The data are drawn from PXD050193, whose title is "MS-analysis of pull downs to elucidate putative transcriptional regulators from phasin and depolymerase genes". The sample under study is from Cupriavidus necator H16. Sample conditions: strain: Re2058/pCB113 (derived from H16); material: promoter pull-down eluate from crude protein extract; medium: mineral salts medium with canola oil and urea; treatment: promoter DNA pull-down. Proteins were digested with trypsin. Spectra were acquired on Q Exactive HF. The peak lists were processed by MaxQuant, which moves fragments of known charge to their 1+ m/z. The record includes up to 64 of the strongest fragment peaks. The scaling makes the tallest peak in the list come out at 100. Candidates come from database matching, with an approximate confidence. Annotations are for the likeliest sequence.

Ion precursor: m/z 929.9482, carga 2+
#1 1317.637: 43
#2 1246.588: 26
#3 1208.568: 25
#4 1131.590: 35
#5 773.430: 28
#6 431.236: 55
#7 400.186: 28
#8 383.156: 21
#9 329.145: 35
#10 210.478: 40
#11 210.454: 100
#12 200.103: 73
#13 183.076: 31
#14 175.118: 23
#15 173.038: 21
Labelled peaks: 175.118 y1; 183.076 b2-NH3; 200.103 b2; 329.145 b3; 383.156 b4-NH3; 400.186 b4; 431.236 y4; 773.430 y7; 1246.588 y12; 1317.637 y13
First choice: AQEAAAADASAEKVDAANR
Confidence: firm, 99%
Chemical formula: C74H123N25O31 | Theoretical neutral mass: 1857.8817 Da | Share of listed intensity explained: 62% | Protein: Potassium binding protein Kbp (lysM, Q0KCT9) | Residues: 23-41 | Taxon: Cupriavidus necator | Precursor neutral mass: 1857.882 Da | Order taken from the database: A1-Q2, D8-E12, K13-D15, A16-N18